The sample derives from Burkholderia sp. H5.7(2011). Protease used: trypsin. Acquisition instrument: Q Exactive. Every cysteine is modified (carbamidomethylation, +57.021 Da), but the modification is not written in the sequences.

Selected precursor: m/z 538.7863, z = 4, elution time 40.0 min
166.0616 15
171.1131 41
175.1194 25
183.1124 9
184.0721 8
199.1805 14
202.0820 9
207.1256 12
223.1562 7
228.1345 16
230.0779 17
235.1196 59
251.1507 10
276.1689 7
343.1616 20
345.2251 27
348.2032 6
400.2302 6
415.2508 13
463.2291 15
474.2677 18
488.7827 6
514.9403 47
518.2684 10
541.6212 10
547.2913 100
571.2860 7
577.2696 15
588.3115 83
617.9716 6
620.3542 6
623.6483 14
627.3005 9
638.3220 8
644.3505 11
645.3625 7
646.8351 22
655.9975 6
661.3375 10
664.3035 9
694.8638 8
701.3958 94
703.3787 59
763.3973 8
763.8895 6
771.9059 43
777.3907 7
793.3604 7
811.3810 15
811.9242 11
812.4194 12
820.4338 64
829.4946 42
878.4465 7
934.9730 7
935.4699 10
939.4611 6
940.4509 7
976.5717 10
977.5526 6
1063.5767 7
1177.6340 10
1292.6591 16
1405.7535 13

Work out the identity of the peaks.
- y1 +R, 175.1194
- y3 +GL, 345.2251
- y4 +E, 474.2677
- y5 +N, 588.3115
- y6 +I, 701.3958
- y7 +K, 829.4946
- y7(2+), 415.2508
- y8(2+) +F, 488.7827
- y10 +NS, 1177.6340
- y11 +D, 1292.6591
- y11(2+), 646.8351
- y12 +L, 1405.7535
- y12(2+), 703.3787
- y13(2+) +H, 771.9059
- y13(3+), 514.9403
- y14(2+) +P, 820.4338
- y14(3+), 547.2913
- y16(2+) +ND, 934.9730
- y16(3+), 623.6483
- y17(3+) +I, 661.3375
- b2 +GL, 171.1131
- y5-NH3, 571.2860
- y11-NH3(2+), 638.3220
- y12-NH3(2+), 694.8638
- y13-NH3(2+), 763.3973
- y14-NH3(2+), 811.9242
- internal-NS-H2O, 184.0721
- internal-NS, 202.0820
- internal-PH-CO, 207.1256
- internal-HL-CO, 223.1562
- internal-IN, 228.1345
- internal-ND, 230.0779
- internal-PH, 235.1196
- internal-HL, 251.1507
- internal-FK, 276.1689
- internal-IND, 343.1616
- internal-PHL, 348.2032
- internal-DPHL, 463.2291
- internal-PHLDNS, 664.3035
- y14-NH3(2+) M+1, 812.4194
- y16(2+) M+1, 935.4699

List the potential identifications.
GLINDPHLDNSFKINEGLR [high, 99%]

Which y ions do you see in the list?
y1, y3, y4, y5, y6, y7, y8, y10, y11, y12, y13, y14, y16 and y17.

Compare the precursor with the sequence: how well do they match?
The deviation from the calculated m/z of 538.7841 is +4.1 ppm.

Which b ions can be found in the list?
b2.

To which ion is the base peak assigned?
m/z 547.2913 is assigned as y14(3+), that is, the last 14 residues (PHLDNSFKINEGLR), charge 3+.